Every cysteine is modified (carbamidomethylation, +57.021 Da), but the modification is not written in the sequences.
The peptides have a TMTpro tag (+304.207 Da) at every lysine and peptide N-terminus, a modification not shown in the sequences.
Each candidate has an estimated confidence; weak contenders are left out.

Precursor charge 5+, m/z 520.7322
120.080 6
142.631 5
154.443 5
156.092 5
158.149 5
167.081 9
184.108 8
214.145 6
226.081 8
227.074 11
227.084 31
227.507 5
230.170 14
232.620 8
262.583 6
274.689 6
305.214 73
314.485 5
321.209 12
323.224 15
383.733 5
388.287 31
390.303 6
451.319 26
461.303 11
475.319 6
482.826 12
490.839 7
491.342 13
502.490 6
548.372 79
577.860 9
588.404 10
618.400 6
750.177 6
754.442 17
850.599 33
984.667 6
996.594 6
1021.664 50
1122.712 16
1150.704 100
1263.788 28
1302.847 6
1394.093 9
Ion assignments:
  451.319 y_1
  548.372 y_2
  274.689 y_2++
  490.839 y_3++
  850.599 b_2
  482.826 b_3++
  1021.664 b_4
  1150.704 b_5
  1263.788 b_6
  390.303 a_1
  1122.712 a_5
  305.214 tag ion
Suggested sequence: LKNGELENIKPK (almost certain)
Elemental formula: C93[13C]28H207N21[15N]8O31; Theoretical neutral mass: 2598.6215 Da; Precursor error: +1.2 ppm; Bonds covered: 8 of 11; Protein match: Platelet-activating factor acetylhydrolase IB subunit alpha2 (Pafah1b2, O35264); Position in protein: 85-96; Measured neutral mass: 2598.625 Da; Order not shown by the fragments: L1-K2, E7-I9

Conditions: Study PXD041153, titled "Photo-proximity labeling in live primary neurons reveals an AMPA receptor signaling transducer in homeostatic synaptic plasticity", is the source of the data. The sample is from Rattus norvegicus. Photo-proximity labeling with antibody-conjugated flavin photocatalysts was used in live primary rat neurons to biotinylate and recover proteins near the GluA1 subunit of AMPA receptors. Enriched proteins were quantified by TMT multiplexed proteomics to find interactors, leading to a calcium sensor involved in homeostatic plasticity. Conditions of this sample: material: primary neurons. The peptides result from digestion with trypsin. Tandem mass spectra were obtained on Orbitrap Exploris 480. Processing: isotope clusters collapsed and converted to charge 1; other peaks left as measured.